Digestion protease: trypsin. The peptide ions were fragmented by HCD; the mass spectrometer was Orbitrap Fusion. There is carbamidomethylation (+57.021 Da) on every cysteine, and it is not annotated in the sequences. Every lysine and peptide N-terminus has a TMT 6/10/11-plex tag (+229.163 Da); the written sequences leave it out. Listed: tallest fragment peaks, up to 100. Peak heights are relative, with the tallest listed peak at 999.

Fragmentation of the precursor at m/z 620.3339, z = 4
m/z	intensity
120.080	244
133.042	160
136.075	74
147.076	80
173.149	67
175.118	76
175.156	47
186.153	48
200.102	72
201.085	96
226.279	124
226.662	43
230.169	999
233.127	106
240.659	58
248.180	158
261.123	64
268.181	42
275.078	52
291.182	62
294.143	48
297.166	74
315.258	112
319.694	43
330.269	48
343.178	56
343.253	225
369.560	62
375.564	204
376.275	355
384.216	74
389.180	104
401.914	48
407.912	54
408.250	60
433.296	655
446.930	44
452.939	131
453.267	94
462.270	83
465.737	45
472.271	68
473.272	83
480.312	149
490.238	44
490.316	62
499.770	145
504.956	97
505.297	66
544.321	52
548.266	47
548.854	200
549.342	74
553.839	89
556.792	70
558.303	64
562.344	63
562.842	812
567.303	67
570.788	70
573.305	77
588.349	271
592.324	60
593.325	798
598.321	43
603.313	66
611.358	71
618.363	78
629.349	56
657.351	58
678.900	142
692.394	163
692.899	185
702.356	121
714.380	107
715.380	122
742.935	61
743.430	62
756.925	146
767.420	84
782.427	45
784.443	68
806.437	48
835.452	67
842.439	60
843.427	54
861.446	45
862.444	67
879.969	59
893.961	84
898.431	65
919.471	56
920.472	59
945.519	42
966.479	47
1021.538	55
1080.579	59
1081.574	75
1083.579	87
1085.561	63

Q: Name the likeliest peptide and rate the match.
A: IHTGEKPYQCNVCGK [99%]

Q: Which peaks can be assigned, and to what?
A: immonium C(cam) at 133.042; immonium Y at 136.075; intact tag at 230.169; internal PY-CO at 233.127; b2^2 at 240.659; internal PY at 261.123; internal CN at 275.078; b3^2 at 291.182; y3^2 at 297.166; a1 at 315.258; b4^2 at 319.694; b1 at 343.253; b6^3 at 375.564; y1 at 376.275; b5^2 at 384.216; internal PYQ at 389.180; b7^3 at 407.912; b7^3 iso1 at 408.250; y2 at 433.296; b8^3 at 462.270; b2 at 480.312; b9^3 at 504.956; b6-H2O^2 at 553.839; b10^3 at 558.303; b6^2 at 562.842; y3 at 593.325; y4 at 692.394; b8^2 at 692.899; b9^2 at 756.925; b5 at 767.420; y5 at 806.437; b11^2 at 893.961

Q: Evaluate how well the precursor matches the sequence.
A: The theoretical value, m/z 620.3355, yields a relative error of -2.5 ppm.

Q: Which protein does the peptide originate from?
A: Zinc finger protein with KRAB and SCAN domains 8 (ZKSCAN8, Q15776), residues 343 to 357.

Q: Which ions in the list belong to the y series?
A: y1, y2, y3, y4 and y5.